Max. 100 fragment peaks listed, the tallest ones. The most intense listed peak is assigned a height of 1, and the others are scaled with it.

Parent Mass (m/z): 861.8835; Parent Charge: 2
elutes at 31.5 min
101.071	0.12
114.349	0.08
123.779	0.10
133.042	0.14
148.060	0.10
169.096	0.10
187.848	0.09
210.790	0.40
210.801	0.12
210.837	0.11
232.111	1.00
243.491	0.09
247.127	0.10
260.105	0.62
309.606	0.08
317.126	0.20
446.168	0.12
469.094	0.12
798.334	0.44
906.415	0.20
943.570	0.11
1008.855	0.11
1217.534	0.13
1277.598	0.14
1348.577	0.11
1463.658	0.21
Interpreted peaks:
- y1, 148.060
- y2, 247.127
- y8, 906.415
- y12, 1277.598
- y14, 1463.658
- b2, 260.105
- b3, 317.126
- b4, 446.168
- b13, 1348.577
- a1, 133.042
- a2, 232.111
- immonium Q, 101.071
What it could be:
* C[Carbamidomethyl]VGEGEGKPFEGTQVE	0.90
PTMs: carbamidomethylation on C1 | Calculated monoisotopic mass: 1721.7567 Da | Precursor error: -2.4 ppm | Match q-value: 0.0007 | Measured neutral mass: 1721.752 Da | Cleavage: one end was not made by the enzyme

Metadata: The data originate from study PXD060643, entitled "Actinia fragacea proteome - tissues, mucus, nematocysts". Material from Actinia fragacea was analysed. Conditions of this sample: extract: SDT buffer protein extract, trypsin digest. Enzyme used for proteolysis: trypsin. Instrument of acquisition: Q Exactive HF.